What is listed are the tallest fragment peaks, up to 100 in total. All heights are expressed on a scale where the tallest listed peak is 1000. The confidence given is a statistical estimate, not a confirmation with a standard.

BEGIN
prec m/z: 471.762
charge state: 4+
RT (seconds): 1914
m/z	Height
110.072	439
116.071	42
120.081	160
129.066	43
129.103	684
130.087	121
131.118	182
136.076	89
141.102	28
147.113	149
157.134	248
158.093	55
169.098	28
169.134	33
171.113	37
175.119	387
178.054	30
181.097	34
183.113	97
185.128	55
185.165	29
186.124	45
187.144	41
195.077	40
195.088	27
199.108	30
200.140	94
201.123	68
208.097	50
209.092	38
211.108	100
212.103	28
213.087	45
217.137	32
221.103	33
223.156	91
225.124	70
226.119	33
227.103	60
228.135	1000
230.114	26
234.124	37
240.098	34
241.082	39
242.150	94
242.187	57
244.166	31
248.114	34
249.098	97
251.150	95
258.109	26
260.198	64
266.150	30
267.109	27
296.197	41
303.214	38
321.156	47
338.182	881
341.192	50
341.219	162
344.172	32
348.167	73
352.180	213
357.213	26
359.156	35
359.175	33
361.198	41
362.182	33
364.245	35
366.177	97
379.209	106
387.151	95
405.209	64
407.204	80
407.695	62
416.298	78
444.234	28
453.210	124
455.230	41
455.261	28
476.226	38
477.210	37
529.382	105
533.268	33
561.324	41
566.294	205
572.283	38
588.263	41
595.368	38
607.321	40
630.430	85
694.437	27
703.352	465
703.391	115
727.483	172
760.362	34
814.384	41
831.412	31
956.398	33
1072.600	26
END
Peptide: ALQEQGGKTEDPTLLKR [high]
Mods: none | Cleavages seen: 8 of 16 | Source protein: Protein Hook homolog 2 (Hook2, Q7TMK6) | Residues: 523-539 | Precursor neutral mass: 1883.019 Da | Order not fixed by the main ion series: A1-L2, Q3-K8, T9-D11
Peak identities:
175.12  y1
157.13  a2
727.48  y6
529.38  y4
200.14  y3-NH3^2+
630.43  y5
416.30  y3
158.09  y1-NH3
185.13  b2
303.21  y2
364.25  y6^2+
1072.60  y9

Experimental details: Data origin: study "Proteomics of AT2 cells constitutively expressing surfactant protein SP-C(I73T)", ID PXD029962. Biological source: Mus musculus. Sample details: strain: C57BL/6J; material: isolated lung alveolar type 2 cells; genotype: wild type (WT/CreERT). The peptides come from proteins digested with trypsin. Acquired on Q Exactive HF with HCD.